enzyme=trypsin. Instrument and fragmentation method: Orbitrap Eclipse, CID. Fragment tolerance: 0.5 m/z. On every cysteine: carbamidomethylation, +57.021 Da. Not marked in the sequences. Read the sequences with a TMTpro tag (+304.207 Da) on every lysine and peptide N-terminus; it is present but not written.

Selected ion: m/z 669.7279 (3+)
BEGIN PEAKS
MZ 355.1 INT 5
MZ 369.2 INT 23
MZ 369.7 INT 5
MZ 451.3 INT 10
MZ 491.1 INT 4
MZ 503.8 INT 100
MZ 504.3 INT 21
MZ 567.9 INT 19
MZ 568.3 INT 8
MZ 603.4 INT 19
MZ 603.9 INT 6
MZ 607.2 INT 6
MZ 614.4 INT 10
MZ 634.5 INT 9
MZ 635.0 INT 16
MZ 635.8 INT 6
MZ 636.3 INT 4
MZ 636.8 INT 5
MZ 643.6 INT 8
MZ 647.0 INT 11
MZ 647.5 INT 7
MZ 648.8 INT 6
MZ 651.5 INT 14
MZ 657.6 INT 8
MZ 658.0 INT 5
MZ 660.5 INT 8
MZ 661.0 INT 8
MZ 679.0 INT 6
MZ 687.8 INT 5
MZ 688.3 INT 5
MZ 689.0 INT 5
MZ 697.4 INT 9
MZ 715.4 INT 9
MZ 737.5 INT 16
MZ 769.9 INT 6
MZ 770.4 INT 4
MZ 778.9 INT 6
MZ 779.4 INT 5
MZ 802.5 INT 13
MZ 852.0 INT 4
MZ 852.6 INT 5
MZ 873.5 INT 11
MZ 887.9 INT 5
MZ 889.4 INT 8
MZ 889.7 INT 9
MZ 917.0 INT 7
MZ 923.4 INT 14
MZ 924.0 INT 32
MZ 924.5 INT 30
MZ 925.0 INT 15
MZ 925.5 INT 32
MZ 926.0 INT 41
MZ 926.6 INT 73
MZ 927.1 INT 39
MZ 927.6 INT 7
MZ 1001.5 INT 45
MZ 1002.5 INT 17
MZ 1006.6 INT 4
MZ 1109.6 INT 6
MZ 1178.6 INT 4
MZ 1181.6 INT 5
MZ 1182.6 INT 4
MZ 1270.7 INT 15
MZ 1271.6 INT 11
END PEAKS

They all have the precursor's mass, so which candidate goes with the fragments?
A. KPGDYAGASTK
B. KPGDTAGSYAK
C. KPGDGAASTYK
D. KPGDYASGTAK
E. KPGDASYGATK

C. How many b and y ions match? 9 for A, 10 for B, 17 for C, 9 for D and 9 for E.

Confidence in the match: 99%
Fragment assignments: 369.2 = b1++, 451.3 = y1+, 503.8 = b4++, 567.9 = b6++, 603.4 = b7++, 614.4 = y2+, 647.0 = b8++, 697.4 = b9++ or y3-H2O+, 715.4 = y3+, 737.5 = b1+, 769.9 = b10-H2O++, 778.9 = b10++, 802.5 = y4+, 873.5 = y5+, 1001.5 = y7+, 1002.5 = y7+ isotope, 1006.6 = b4+, 1270.7 = y10+, 1271.6 = y10+ isotope